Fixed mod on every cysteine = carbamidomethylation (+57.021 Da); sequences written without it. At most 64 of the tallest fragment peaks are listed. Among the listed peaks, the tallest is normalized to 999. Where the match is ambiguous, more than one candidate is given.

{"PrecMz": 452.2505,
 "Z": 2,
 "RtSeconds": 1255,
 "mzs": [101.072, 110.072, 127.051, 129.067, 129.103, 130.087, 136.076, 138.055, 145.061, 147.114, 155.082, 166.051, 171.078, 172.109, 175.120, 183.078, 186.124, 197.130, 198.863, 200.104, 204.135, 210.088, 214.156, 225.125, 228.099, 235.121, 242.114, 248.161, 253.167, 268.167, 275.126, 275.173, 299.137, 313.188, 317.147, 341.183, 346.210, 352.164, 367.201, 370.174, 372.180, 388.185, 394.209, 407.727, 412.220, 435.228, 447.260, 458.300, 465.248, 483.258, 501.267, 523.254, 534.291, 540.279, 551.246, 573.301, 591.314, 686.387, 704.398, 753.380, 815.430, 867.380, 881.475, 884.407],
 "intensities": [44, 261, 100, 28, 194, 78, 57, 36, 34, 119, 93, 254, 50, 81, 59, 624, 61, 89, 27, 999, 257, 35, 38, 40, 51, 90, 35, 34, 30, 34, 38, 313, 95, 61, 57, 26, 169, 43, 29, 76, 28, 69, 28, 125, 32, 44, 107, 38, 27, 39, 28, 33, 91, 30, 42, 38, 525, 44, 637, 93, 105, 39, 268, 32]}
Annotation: 101.072: Imm-Q, 127.051: int GS-H2O, 129.067: int AG, 129.103: y1-H2O, 130.087: y1-NH3, 145.061: int GS, 147.114: y1, 172.109: a2, 183.078: b2-NH3, 186.124: y2-H2O, 200.104: b2, 204.135: y2, 275.173: y3, 313.188: b3, 317.147: int GSTA, 346.210: y4, 407.727: y9-H2O^2, 447.260: y5, 534.291: y6, 540.279: b6-H2O, 573.301: y7-H2O, 591.314: y7, 686.387: y8-H2O, 704.398: y8, 815.430: y9-NH3
Call: AQLGSTAAGK
Assignment confidence: near certain
Modified residues: none | Formula: C37H66N12O14 | Calculated monoisotopic mass: 902.4821 Da | Precursor mass error: +4.8 ppm | Intensity explained: 67% | Bond coverage: 8 of 9 | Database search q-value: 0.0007 | Taxon: Candida albicans | Neutral mass: 902.486 Da | Residues whose order the peaks leave open: A1-Q2

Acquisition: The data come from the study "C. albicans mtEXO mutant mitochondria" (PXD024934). The analysed material came from Candida albicans. The study examines how loss of the main mitochondrial RNA-degrading complex (mtEXO) changes the mitochondrial proteome of Candida albicans. Proteins from mitochondria isolated from mutant and control strains were compared by LC-MS/MS. Conditions of this sample: material: isolated mitochondria; extract: FASP trypsin digest. Enzyme used for proteolysis: trypsin. The instrument in this experiment was LTQ Orbitrap Elite; ions were fragmented by HCD.